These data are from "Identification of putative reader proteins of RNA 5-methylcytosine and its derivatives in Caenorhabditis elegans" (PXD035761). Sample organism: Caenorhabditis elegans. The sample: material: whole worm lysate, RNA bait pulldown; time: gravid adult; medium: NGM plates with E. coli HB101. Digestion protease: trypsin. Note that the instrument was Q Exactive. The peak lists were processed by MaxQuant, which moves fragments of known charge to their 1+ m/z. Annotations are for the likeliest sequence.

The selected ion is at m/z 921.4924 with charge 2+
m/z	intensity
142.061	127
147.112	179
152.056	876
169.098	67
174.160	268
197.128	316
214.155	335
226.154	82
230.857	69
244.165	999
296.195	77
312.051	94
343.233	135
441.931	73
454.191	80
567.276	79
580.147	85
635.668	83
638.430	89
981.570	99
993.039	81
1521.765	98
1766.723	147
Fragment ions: 244.165 y2+, 214.155 a2+, 197.128 int. PV, 147.112 y1+, 343.233 y3+, 981.570 y9+, 226.154 y2-H2O+, 454.191 b4-NH3+, 567.276 b5-NH3+, 296.195 int. PVV
Sequence: QIDNLNYNQTPVVVPK 0.90
Theoretical neutral mass: 1840.9683 Da; Error: +1.0 ppm; Source protein: Nuclear anchorage protein 1 (anc-1, Q9N4M4); Residues: 1973-1988; Species: Caenorhabditis elegans; Precursor neutral mass: 1840.970 Da